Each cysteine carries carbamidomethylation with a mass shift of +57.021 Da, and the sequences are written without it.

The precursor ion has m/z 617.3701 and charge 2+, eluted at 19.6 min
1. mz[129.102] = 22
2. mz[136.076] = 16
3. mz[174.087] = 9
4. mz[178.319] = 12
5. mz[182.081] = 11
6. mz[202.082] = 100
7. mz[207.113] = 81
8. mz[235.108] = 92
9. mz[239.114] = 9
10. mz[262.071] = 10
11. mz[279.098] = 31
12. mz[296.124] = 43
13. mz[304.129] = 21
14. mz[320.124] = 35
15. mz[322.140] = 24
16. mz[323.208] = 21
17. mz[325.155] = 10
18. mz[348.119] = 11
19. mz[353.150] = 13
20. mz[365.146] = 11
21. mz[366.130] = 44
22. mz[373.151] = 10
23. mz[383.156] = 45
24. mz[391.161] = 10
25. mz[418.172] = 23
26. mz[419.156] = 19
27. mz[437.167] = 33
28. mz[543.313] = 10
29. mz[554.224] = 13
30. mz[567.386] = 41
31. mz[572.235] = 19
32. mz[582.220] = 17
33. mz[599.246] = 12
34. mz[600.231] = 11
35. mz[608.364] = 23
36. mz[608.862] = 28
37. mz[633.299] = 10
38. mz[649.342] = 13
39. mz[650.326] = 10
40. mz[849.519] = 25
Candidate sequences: {"QQKPGQPPKLL": "60%"}
Assigned peaks:
| m/z | ion |
|---|---|
| 239.114 | b2-H2O |
| 543.313 | b10-NH3^2 |
| 567.386 | y5 |
| 608.364 | prec-H2O^2 |
| 608.862 | prec-NH3^2 |
| 649.342 | b6-H2O |
| 650.326 | b6-NH3 |
| 849.519 | y8 |

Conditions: Organism: Homo sapiens. The sample: method: Orbitrap Fusion Lumos, chymotrypsin digest, EThcD. Digestion: chymotrypsin. For these spectra the fragmentation method was HCD.